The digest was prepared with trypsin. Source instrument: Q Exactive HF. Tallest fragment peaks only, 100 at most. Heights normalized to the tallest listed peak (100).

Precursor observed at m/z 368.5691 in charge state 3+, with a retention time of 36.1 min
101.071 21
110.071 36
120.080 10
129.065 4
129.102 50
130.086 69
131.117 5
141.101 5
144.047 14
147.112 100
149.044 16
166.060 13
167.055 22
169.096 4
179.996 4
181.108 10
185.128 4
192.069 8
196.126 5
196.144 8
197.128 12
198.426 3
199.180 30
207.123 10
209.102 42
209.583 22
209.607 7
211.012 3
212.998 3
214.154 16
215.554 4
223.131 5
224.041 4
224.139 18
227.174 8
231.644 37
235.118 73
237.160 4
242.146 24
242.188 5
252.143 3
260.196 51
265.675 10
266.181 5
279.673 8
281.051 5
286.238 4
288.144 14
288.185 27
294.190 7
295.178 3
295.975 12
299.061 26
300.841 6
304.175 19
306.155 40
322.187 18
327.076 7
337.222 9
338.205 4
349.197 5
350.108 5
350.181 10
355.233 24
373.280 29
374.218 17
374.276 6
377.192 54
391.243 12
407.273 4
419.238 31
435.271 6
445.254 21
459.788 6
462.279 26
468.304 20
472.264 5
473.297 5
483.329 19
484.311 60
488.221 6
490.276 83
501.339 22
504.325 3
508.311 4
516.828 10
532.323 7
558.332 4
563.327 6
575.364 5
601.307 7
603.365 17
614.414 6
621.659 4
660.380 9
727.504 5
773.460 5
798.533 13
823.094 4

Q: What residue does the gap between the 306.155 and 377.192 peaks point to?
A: The interval measures 71.037 and matches alanine (A), residue mass 71.037.

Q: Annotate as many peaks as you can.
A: y1 (147.112); y2 (260.196); y3 (373.280); y4 (501.339); y5 (614.414); y6 (727.504); y7 (798.533); y8^2+ (468.304); y9^2+ (516.828); b2 (169.096); b3 (306.155); b4 (377.192); b5 (490.276); b6 (603.365); y1-18 (129.102); y1-17 (130.086); y4-18 (483.329); y4-17 (484.311); y8-17^2+ (459.788); y9-17^2+ (508.311); b3-18 (288.144); b5-18 (472.264); a2 (141.101); a4 (349.197); a5 (462.279); a6 (575.364); int. HA-28 (181.108); int. AL (185.128); int. LI-28 (199.180); int. PH-28 (207.123); int. HA (209.102); int. LI (227.174); int. PH (235.118); int. HAL (322.187); int. LIQ (355.233); int. PHAL (419.238); int. HALI (435.271); int. PHALI (532.323); int. PHALIQ (660.380); imm Q (101.071); imm H (110.071)

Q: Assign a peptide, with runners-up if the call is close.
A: APHALIQLIK (firm)

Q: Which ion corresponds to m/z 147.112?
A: At m/z 147.112: y1, corresponding to the last residue (K), charge 1+.

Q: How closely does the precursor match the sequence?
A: A theoretical m/z of 368.5694 puts the error at -0.7 ppm.

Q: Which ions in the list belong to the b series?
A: b2, b3, b4, b5 and b6.

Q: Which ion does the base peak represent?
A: That peak, m/z 147.112, is y1: the last residue (K), charge 1+.